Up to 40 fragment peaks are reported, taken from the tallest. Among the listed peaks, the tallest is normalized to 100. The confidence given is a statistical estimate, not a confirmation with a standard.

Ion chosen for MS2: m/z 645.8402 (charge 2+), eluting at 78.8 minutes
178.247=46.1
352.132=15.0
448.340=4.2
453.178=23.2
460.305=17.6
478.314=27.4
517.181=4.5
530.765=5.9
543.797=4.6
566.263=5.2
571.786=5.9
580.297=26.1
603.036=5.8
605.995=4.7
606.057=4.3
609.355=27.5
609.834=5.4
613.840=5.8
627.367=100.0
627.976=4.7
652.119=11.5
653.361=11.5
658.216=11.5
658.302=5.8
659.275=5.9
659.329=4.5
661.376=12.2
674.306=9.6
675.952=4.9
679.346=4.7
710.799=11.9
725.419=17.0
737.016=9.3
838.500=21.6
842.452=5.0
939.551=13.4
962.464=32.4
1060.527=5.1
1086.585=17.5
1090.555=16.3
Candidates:
- SIKGPELLTM(+15.99)W: confident
Modifications: oxidation on M10 | Calculated monoisotopic mass: 1289.6690 Da | Precursor error: -2.4 ppm | From protein: Transitional endoplasmic reticulum ATPase (VCP, P55072) | Position in protein: 541-551 | Organism: Homo sapiens | Stretches of unproven order: S1-I2, G4-E6
Assignments: 352.132 (y_2), 453.178 (y_3), 566.263 (y_4), 679.346 (y_5), 962.464 (y_8), 1090.555 (y_9), 725.419 (b_7), 838.500 (b_8), 939.551 (b_9), 1086.585 (b_10), 543.797 (b_10^2+), 613.840 (precursor-64^2+)

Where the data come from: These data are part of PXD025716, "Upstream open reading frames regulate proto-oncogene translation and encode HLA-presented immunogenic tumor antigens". The sample was sourced from Homo sapiens. Experimental condition: material: CD34-enriched hematopoietic progenitor cells from mobilized blood; clinical group: benign (no hematological malignancy); extract: HLA class I peptides (W6/32 immunoaffinity); method: nano-LC-MS/MS, Orbitrap Fusion Lumos, CID, positive. The peptides were analyzed without enzymatic digestion. These are CID spectra.